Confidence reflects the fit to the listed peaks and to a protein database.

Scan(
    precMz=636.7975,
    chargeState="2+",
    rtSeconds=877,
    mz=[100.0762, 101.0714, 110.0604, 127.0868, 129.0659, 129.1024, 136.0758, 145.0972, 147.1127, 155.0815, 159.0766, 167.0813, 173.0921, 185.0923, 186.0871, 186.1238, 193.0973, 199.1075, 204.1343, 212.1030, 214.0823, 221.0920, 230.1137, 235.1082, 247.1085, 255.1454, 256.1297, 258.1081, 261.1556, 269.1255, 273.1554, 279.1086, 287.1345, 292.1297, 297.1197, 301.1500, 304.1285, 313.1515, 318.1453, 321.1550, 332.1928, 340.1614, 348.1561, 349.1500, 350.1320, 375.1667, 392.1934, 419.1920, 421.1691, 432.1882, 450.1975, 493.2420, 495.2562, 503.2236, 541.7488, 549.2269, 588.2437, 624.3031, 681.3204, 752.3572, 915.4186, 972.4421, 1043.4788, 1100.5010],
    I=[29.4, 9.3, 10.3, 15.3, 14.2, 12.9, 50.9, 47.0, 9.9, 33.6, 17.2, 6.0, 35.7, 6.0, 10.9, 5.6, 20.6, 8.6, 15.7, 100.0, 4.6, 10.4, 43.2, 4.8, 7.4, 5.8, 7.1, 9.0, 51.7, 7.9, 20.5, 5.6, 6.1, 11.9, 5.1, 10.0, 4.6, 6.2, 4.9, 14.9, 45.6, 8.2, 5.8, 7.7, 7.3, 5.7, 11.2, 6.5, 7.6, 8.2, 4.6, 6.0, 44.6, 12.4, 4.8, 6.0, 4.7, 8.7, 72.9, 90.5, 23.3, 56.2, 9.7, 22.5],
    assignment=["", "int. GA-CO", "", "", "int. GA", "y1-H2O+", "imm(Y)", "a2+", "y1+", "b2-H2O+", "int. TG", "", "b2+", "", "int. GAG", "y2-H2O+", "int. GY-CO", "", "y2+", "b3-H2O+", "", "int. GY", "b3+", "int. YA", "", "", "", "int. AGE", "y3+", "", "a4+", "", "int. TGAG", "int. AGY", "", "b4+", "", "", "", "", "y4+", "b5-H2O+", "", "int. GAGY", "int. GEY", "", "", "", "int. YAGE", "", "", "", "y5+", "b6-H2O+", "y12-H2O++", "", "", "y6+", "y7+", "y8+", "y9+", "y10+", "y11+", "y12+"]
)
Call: ATGAGYAGEYAGGK [almost certain]
Elemental formula: C55H81N15O20; Monoisotopic mass: 1271.5782 Da; Mass error: +1.7 ppm; Bond coverage: 12 of 13; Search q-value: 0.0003; Protein's organism: Chlamydomonas reinhardtii

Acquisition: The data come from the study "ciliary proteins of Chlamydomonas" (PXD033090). The sample originates from Chlamydomonas reinhardtii. Recorded for this sample: strain: 21gr (CC-1690, mt+); genotype: wild type; material: cilia. Cleavage enzyme: trypsin. Mass spectrometer: Q Exactive HF. Fragmentation method: HCD.